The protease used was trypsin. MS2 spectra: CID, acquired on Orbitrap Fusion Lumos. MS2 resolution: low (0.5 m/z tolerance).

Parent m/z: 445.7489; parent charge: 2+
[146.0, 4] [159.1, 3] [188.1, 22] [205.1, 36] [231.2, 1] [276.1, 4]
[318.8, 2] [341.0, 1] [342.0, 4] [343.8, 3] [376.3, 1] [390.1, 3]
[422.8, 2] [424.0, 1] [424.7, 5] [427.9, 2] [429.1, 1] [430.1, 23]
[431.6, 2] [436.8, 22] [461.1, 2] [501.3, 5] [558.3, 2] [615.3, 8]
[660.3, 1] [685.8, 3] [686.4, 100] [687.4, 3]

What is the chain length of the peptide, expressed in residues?
The peptide is 7 residues long.

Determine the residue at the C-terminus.
W (tryptophan).

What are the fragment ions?
Imm-W 159.1, y1-NH3 188.1, y1 205.1, y2 276.1, y4 390.1, b2 430.1, p-H2O^2+ 436.8, y5 461.1, b3 501.3, b4 558.3, b5 615.3, b6 686.4, b6 13C 687.4

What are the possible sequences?
[TMT6plex]-TVAGGAW
Probability correct: 98%

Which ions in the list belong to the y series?
y1, y2, y4 and y5.

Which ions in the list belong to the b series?
b2, b3, b4, b5 and b6.